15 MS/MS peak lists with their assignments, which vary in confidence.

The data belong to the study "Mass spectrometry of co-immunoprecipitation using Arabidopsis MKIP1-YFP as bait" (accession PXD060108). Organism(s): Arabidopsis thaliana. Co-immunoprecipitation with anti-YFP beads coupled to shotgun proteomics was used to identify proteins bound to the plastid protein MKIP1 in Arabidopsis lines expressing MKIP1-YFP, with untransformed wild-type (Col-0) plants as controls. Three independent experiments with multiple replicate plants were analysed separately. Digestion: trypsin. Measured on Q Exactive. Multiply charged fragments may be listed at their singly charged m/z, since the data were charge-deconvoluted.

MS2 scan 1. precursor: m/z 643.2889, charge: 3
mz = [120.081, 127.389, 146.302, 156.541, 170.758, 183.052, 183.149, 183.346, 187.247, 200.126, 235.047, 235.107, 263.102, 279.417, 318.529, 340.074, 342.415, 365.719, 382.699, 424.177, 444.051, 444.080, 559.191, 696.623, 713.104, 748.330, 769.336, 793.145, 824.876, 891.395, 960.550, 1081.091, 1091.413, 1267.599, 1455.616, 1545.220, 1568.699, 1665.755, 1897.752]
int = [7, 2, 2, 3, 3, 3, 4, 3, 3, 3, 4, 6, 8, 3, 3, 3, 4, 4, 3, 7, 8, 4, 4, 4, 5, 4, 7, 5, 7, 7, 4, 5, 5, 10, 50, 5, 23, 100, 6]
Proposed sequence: not identified
Neutral mass: 1926.845 Da

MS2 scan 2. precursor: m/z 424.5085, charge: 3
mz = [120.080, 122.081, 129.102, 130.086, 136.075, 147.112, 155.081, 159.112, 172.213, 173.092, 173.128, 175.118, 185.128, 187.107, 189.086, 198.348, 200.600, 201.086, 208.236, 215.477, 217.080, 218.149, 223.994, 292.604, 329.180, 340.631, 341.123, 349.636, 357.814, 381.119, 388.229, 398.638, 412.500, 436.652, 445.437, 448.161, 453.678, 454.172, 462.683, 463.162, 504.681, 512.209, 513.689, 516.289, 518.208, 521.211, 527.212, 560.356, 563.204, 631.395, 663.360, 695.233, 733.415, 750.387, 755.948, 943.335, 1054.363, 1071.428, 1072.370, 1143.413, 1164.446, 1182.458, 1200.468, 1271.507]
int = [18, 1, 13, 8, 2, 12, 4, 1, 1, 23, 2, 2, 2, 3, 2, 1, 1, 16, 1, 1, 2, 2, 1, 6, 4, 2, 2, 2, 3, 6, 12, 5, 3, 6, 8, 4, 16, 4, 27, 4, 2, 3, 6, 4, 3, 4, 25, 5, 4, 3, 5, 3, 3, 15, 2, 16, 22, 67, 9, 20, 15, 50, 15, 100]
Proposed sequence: AEFPEPSEEAK plus a calcium ion in place of two protons (+37.947 Da), site not determined
Conf.: 0.90
Neutral mass: 1270.504 Da
Ion assignments: 147.11 y1; 218.15 y2; 349.64 y6++; 462.68 y8++; 1071.43 y9; 357.81 y9+++; 1200.47 y10; 201.09 b2; 1054.36 b9; 129.10 y1-H2O; 130.09 y1-NH3; 329.18 y3-H2O; 340.63 y6-H2O++; 341.12 y6-NH3++; 453.68 y8-H2O++; 454.17 y8-NH3++; 527.21 y9-H2O++; 1182.46 y10-H2O; 173.09 a2; 1271.51 parent; 120.08 Imm-F

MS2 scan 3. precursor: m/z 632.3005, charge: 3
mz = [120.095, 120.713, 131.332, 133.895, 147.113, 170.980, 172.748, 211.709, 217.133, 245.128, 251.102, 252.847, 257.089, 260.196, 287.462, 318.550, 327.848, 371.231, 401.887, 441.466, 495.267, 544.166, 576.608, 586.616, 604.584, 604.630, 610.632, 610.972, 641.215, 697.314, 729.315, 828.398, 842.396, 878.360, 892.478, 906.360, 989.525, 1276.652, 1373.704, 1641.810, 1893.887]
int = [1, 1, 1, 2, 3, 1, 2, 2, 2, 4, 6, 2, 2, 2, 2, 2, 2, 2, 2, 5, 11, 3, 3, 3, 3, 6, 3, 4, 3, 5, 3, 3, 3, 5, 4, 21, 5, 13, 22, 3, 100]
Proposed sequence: DYQDPPPAPFIDGAELK with a sodium ion in place of a proton (+21.982 Da); the site is not settled
Conf.: 0.40
Neutral mass: 1893.880 Da
Ion assignments: 147.11 y1; 260.20 y2; 892.48 y8; 989.53 y9; 495.27 y9++; 544.17 b4; 641.22 b5; 906.36 b8; 371.23 y3-H2O; 878.36 a8

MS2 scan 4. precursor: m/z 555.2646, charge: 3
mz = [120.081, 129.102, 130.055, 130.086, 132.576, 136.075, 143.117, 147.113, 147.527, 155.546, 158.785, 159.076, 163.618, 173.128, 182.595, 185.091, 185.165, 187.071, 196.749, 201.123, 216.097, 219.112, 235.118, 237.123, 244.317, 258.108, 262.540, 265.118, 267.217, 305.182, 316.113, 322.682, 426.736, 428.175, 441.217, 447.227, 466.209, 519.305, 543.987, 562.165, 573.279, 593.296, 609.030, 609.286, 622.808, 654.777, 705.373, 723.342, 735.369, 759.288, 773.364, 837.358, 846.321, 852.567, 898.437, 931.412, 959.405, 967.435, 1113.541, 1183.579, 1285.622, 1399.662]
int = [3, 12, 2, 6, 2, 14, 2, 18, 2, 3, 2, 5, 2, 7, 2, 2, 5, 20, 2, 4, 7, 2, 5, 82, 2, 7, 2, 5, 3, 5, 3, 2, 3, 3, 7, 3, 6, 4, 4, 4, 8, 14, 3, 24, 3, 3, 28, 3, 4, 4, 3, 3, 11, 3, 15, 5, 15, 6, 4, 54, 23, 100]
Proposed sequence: TYNTAADSLLGETSAK and a sodium ion in place of a proton (+21.982 Da), position not fixed by the fragments
Conf.: 0.90
Neutral mass: 1662.772 Da
Ion assignments: 147.11 y1; 305.18 y3; 705.37 y7; 1113.54 y11; 1285.62 y13; 1399.66 y14; 265.12 b2; 759.29 b7; 846.32 b8; 959.41 b9; 129.10 y1-H2O; 130.09 y1-NH3; 201.12 y2-NH3; 237.12 a2; 931.41 a9; 159.08 internal SA; 187.07 internal GE; 216.10 internal NT; 136.08 Imm-Y

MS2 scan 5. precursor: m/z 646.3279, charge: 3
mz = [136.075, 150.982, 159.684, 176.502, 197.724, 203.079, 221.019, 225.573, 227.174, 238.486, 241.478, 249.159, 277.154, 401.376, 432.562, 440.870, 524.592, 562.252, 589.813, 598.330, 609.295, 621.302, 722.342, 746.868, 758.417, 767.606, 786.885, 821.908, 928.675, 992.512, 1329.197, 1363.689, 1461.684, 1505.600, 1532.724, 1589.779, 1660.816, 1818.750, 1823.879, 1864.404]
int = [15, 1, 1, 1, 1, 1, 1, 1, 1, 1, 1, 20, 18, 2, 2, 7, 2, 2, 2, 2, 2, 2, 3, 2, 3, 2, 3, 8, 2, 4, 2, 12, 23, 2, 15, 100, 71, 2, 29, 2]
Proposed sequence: unidentified
Neutral mass: 1935.962 Da

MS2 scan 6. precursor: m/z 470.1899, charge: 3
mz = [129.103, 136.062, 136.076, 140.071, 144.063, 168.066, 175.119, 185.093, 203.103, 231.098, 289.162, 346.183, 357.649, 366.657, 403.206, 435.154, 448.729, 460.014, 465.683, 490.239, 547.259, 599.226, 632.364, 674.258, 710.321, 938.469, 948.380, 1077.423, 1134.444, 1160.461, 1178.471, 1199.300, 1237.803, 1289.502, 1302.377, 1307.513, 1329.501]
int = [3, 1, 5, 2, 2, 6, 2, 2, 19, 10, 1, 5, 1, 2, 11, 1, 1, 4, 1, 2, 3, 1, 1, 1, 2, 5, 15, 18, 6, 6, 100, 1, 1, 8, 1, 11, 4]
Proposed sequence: TETESEYGSGGGGR and a sodium ion in place of a proton (+21.982 Da), position not fixed by the fragments
Conf.: 0.90
Neutral mass: 1407.548 Da
Ion assignments: 175.12 y1; 289.16 y3; 346.18 y4; 403.21 y5; 490.24 y6; 547.26 y7; 710.32 y8; 948.38 y10; 1077.42 y11; 1178.47 y12; 1307.51 y13; 231.10 b2; 1160.46 y12-H2O; 1289.50 y13-H2O; 203.10 a2; 136.08 Imm-Y

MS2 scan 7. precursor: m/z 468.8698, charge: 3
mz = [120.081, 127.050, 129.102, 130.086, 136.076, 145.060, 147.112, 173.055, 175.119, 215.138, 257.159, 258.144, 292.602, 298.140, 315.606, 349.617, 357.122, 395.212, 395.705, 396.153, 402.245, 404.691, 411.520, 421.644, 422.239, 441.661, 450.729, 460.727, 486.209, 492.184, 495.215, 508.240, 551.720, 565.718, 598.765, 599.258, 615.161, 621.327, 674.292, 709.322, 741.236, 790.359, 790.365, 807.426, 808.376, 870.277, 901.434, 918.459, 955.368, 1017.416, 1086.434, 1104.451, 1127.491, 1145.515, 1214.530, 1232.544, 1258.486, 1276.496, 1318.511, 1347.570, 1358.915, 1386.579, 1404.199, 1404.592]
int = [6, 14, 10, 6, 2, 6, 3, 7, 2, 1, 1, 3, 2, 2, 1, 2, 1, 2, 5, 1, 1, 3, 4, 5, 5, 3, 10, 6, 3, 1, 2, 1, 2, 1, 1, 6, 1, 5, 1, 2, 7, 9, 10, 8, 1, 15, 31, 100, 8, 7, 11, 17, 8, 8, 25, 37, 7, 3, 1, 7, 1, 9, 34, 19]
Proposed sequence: GDSGVSAEEIFQK, carrying a calcium ion in place of two protons (+37.947 Da) at an undetermined site
Conf.: 0.90
Neutral mass: 1403.588 Da
Ion assignments: 147.11 y1; 422.24 y3; 495.22 y8++; 1145.52 y10; 1232.54 y11; 411.52 y11+++; 1347.57 y12; 674.29 y12++; 173.06 b2; 741.24 b8; 870.28 b9; 1258.49 b12; 129.10 y1-H2O; 130.09 y1-NH3; 257.16 y2-H2O; 258.14 y2-NH3; 486.21 y8-H2O++; 1214.53 y11-H2O; 145.06 a2; 1404.59 parent; 120.08 Imm-F

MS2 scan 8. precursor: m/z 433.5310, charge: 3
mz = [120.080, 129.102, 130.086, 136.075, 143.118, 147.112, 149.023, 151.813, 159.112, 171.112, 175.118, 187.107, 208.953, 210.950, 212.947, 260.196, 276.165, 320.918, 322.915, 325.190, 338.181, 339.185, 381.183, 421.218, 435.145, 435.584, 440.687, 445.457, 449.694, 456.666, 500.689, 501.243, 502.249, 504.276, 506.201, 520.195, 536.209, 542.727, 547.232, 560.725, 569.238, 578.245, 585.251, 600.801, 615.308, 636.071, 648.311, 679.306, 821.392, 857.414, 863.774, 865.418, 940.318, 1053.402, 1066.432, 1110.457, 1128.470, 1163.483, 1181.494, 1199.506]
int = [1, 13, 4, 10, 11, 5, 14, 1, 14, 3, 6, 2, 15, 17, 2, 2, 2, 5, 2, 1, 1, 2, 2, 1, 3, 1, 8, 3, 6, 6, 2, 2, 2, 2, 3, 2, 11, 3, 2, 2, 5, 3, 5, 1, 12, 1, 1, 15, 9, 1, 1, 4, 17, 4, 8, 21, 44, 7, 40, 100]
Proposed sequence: unidentified
Neutral mass: 1297.571 Da

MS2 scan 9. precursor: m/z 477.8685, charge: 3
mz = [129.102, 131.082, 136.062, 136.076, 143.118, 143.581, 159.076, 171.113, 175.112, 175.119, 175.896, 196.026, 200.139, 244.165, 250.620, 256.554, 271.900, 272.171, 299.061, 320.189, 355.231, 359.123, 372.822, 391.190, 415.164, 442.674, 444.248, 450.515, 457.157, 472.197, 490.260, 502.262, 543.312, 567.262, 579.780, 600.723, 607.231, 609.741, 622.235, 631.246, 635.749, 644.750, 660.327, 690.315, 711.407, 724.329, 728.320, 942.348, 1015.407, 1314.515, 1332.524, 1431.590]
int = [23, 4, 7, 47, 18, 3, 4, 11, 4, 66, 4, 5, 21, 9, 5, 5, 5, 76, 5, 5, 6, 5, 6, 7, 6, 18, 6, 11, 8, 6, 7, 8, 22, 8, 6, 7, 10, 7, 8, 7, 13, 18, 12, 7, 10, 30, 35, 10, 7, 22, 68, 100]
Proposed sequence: VATEESSAEVTDR plus a calcium ion in place of two protons (+37.947 Da), site not determined
Conf.: 0.40
Neutral mass: 1430.584 Da
Ion assignments: 175.12 y1; 391.19 y3; 490.26 y4; 631.25 y11++; 1332.52 y12; 171.11 b2; 622.24 y11-H2O++; 1314.52 y12-H2O; 143.12 a2; 244.17 a3; 472.20 parent-NH3+++; 1431.59 parent

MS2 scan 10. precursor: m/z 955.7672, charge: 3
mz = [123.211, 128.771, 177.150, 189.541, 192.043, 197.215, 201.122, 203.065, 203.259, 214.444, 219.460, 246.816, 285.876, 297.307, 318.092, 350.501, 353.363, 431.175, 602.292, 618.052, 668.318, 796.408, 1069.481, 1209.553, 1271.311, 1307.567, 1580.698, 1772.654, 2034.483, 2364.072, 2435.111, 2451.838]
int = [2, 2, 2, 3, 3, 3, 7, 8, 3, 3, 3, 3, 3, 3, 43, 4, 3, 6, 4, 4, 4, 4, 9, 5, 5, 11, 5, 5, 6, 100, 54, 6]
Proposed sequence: SDDLAGGLNIEAEPVEQQEENTKDEL and a sodium ion in place of a proton (+21.982 Da), position not fixed by the fragments
Conf.: 0.40
Neutral mass: 2864.280 Da
Ion assignments: 2364.07 y21; 2435.11 y22; 203.07 b2; 318.09 b3; 431.18 b4; 1307.57 b13; 1209.55 y22-NH3++

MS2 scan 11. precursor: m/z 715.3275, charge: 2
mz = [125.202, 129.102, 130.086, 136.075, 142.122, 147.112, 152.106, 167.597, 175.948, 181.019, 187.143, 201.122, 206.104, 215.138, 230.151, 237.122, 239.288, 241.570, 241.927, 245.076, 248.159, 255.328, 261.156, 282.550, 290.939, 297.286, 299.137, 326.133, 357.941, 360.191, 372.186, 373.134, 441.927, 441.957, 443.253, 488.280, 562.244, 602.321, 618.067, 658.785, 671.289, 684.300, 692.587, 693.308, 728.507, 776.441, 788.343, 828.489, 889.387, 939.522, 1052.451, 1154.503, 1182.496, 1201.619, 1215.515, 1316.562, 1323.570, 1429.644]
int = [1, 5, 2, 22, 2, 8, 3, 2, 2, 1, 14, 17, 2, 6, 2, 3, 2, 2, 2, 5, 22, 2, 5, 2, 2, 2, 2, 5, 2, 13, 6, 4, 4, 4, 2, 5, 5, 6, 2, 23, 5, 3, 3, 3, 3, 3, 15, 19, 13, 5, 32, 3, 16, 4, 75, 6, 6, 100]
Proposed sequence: LTYYTPEYETK plus a sodium ion in place of a proton (+21.982 Da), site not determined
Conf.: 0.90
Neutral mass: 1428.640 Da
Ion assignments: 147.11 y1; 248.16 y2; 562.24 y4; 788.34 y6; 889.39 y7; 1052.45 y8; 1215.52 y9; 1316.56 y10; 658.79 y10++; 215.14 b2; 1182.50 b9; 129.10 y1-H2O; 130.09 y1-NH3; 230.15 y2-H2O; 360.19 b3-H2O; 187.14 a2; 1154.50 a9; 1429.64 parent; 136.08 Imm-Y

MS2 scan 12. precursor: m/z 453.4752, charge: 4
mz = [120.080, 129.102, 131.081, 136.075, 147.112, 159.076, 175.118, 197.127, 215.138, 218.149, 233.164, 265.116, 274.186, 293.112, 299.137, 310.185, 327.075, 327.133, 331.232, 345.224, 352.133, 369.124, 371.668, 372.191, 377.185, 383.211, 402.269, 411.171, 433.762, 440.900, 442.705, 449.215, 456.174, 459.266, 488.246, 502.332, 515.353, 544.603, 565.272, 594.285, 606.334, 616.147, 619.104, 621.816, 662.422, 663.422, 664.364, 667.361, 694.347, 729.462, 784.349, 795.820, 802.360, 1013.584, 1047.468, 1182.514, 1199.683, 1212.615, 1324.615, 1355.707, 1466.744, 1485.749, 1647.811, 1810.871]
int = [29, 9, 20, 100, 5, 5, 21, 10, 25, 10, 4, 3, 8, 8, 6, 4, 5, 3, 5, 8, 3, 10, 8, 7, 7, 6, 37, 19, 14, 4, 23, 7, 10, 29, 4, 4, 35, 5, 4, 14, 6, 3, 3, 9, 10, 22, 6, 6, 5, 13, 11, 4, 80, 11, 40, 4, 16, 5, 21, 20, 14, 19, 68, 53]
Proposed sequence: YYEIILVDPAHNAVR, carrying a calcium ion in place of two protons (+37.947 Da) at an undetermined site
Conf.: 0.90
Neutral mass: 1809.872 Da
Ion assignments: 175.12 y1; 274.19 y2; 345.22 y3; 459.27 y4; 667.36 y6; 565.27 y10++; 377.19 y10+++; 621.82 y11++; 1355.71 y12; 1647.81 y14; 327.13 b2; 456.17 b3; 1047.47 b8; 1466.74 y13-H2O; 299.14 a2; 449.22 parent-NH3++++; 1810.87 parent; 136.08 Imm-Y

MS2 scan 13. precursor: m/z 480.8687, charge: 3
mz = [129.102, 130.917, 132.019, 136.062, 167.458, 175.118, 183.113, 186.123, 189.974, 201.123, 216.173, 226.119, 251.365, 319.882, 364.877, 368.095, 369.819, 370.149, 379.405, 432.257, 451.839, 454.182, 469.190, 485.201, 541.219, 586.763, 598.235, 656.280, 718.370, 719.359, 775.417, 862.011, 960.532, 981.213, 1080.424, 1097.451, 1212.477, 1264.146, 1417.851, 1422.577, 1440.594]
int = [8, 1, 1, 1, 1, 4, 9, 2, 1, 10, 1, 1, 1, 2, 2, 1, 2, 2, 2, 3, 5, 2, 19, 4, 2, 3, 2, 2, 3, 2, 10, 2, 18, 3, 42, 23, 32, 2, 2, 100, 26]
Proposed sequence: EVDQEPSGEGVTR, carrying a calcium ion in place of two protons (+37.947 Da) at an undetermined site
Conf.: 0.90
Neutral mass: 1439.584 Da
Ion assignments: 175.12 y1; 432.26 y4; 485.20 y9++; 1097.45 y10; 1212.48 y11; 1080.42 y10-NH3; 598.24 y11-NH3++; 201.12 a2; 1440.59 parent

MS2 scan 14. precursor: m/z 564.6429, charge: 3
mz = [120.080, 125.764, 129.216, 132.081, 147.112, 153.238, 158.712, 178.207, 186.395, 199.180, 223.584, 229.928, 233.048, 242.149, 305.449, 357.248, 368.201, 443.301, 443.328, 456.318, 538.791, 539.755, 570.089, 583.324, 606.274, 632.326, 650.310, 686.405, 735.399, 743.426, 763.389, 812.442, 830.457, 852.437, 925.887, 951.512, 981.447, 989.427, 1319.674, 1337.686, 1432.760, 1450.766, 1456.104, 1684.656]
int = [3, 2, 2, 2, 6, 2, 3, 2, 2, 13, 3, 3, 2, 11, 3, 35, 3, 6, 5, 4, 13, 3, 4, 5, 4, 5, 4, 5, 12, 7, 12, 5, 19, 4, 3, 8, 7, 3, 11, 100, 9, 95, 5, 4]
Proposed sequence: GAIIGDTIVSGTEVPIK plus a sodium ion in place of a proton (+21.982 Da), site not determined
Conf.: 0.90
Neutral mass: 1690.907 Da
Ion assignments: 147.11 y1; 357.25 y3; 456.32 y4; 686.41 y6; 743.43 y7; 830.46 y8; 1337.69 y13; 1450.77 y14; 242.15 b3; 650.31 b7; 763.39 b8; 812.44 y8-H2O; 632.33 y12-NH3++; 1319.67 y13-H2O; 1432.76 y14-H2O; 735.40 a8

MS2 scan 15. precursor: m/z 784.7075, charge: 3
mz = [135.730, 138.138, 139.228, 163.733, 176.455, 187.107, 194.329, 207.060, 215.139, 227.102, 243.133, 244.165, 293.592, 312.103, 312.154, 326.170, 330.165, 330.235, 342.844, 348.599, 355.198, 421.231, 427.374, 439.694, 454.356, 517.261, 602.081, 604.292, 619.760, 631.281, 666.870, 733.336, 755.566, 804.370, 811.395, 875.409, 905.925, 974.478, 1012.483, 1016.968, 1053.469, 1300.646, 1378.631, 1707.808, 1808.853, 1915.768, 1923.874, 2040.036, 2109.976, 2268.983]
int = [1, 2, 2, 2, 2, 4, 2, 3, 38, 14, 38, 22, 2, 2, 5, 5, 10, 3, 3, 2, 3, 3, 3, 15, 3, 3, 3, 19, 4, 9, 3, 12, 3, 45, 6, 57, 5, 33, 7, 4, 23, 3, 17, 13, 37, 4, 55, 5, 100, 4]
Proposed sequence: LESVDTSAVEPEVVAAESGSEPK with a sodium ion in place of a proton (+21.982 Da); the site is not settled
Conf.: 0.90
Neutral mass: 2351.101 Da
Ion assignments: 244.17 y2; 187.11 y3++; 517.26 y5; 604.29 y6; 733.34 y7; 804.37 y8; 875.41 y9; 974.48 y10; 1707.81 y17; 1808.85 y18; 1923.87 y19; 2109.98 y21; 243.13 b2; 330.17 b3; 1053.47 b10; 1378.63 b13; 355.20 y3-H2O; 312.15 b3-H2O; 215.14 a2; 227.10 internal PE; 326.17 internal PEV